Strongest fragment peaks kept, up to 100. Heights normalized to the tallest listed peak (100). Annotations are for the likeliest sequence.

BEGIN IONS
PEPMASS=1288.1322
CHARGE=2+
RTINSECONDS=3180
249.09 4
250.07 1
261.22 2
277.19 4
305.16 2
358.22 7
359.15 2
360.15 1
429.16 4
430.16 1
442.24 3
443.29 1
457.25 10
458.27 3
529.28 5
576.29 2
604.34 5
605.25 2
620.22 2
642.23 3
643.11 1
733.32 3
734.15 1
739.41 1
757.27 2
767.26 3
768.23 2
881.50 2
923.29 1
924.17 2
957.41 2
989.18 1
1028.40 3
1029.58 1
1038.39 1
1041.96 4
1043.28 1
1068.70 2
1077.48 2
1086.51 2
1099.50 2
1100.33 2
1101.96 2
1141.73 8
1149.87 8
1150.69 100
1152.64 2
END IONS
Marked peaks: 305.16: y3 +SAK, 442.24: y4 +H, 529.28: y5 +S, 642.23: y6 +I, 957.41: y9 +AED, 1028.40: y10 +A, 1149.87: y21²⁺, 277.19: b2 +YL, 733.32: b6, 249.09: a2, 643.11: y6+i, 734.15: b6+i, 1029.58: y10+i
Ranked matches: {"YLPPYVFYGVNYAAAEDISHSAK": "near certain, 99%"}
Mods: none
Elemental formula: C122H171N27O35
Precursor mass error: +2.6 ppm
Backbone bonds with an ion: 8 of 22
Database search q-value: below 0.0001
Organism: Bacillus subtilis
Precursor neutral mass: 2574.250 Da

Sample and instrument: In terms of species, the sample is from Bacillus subtilis subsp. subtilis NCIB 3610 = ATCC 6051 = DSM 10. Conditions of this sample: strain: NCIB 3610; material: pellicle biofilm cells; time: 32 h. The protease used was trypsin. Precursor fragmentation: HCD. The fragment scans are low resolution (about ±0.5 m/z).